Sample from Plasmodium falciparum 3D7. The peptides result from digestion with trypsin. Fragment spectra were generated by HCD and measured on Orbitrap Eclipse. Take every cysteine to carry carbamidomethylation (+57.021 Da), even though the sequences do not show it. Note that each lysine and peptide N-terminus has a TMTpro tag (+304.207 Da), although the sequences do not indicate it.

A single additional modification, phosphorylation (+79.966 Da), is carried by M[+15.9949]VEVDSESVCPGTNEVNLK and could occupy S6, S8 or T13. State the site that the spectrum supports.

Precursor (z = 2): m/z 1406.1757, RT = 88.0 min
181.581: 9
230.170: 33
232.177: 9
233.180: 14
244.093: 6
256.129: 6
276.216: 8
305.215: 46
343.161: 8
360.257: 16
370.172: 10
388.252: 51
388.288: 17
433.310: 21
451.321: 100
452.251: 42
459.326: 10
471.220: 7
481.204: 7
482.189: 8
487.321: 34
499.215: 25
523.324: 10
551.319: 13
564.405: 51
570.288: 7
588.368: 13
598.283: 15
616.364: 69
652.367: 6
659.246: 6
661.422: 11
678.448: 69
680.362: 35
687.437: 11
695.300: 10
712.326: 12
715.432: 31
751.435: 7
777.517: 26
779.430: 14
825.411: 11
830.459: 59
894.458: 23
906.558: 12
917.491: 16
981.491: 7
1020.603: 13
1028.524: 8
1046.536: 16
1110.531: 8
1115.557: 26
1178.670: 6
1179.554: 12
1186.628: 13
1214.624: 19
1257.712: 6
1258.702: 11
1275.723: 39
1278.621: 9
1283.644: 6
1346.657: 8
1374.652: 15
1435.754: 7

The modified residue is S8: M[+15.9949]VEVDSES[+79.9663]VCPGTNEVNLK. Putting the modification on S8 matches b6 at 981.491 and b7 at 1110.531; putting it on S6 does not. When tested against y8 at 1178.670, y9 at 1275.723 and y10 at 1435.754, the placement at S8 holds and the placement at T13 does not.

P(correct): 99%
Annotated peaks: 244.093: internal-NE | 256.129: internal-PGT | 305.215: cleaved tag | 343.161: internal-NEV | 370.172: internal-PGTN | 433.310: y1-H2O | 451.321: y1 | 452.251: b1 | 487.321: b2-CH4SO | 499.215: internal-PGTNE | 523.324: a2 | 551.319: b2 | 564.405: y2 | 598.283: internal-PGTNEV | 616.364: b3-CH4SO | 652.367: a3 | 661.422: y3-NH3 | 678.448: y3 | 680.362: b3 | 715.432: b4-CH4SO | 751.435: a4 | 777.517: y4 | 779.430: b4 | 830.459: b5-CH4SO | 894.458: b5 | 906.558: y5 | 917.491: b6-CH4SO | 981.491: b6 | 1020.603: y6 | 1046.536: b7-CH4SO | 1110.531: b7 | 1178.670: y8 | 1179.554: b8-H3PO4 | 1257.712: y9-H2O | 1258.702: y9-NH3 | 1275.723: y9 | 1278.621: b9-H3PO4 | 1435.754: y10